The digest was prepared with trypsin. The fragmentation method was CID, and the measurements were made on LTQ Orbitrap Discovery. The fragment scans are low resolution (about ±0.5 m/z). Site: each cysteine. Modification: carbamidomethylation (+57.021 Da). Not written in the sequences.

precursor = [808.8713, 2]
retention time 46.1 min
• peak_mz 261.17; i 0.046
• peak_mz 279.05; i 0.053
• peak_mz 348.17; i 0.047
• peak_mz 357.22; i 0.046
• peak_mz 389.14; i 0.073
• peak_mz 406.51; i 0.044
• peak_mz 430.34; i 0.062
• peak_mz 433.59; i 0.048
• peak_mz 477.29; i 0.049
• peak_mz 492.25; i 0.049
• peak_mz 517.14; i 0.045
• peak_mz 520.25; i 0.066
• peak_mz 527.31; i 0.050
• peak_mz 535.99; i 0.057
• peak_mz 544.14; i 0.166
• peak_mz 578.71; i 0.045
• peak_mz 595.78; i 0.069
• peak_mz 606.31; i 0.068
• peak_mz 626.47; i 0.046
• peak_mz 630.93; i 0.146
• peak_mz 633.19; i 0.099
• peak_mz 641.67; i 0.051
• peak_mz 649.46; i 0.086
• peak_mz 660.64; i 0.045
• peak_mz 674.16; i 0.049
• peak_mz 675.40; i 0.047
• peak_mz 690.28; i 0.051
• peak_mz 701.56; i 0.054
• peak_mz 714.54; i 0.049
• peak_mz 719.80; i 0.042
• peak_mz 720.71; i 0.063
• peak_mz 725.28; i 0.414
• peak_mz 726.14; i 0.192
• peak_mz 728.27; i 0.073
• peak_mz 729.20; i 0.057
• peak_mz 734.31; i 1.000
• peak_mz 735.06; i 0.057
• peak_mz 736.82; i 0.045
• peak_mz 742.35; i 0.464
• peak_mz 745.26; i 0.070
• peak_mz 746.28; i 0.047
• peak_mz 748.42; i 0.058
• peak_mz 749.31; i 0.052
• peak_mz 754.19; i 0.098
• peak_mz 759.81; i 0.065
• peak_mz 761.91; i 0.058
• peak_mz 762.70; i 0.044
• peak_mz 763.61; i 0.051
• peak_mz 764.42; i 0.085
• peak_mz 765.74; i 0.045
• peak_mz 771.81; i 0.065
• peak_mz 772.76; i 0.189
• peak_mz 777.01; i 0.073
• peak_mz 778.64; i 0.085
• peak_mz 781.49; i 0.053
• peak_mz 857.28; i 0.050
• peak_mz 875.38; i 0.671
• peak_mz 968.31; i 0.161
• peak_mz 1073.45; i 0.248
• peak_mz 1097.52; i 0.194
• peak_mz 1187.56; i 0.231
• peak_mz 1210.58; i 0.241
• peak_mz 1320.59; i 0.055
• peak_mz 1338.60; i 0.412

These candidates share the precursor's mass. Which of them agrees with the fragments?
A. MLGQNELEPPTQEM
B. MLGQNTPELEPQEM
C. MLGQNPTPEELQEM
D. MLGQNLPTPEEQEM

Option C: MLGQNPTPEELQEM.

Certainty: 99%
Identified fragments:
875.38,y7
742.35,b7
725.28,b7-NH3
1338.60,b12
1073.45,y9
1210.58,b11
1187.56,y10
1097.52,b10
726.14,b7-NH3 iso1
544.14,b5
968.31,b9
649.46,y5 or y11-H2O++
389.14,y3-H2O
520.25,y4
430.34,b4
1320.59,b12-H2O
279.05,y2
527.31,b5-NH3
857.28,y7-H2O
261.17,y2-H2O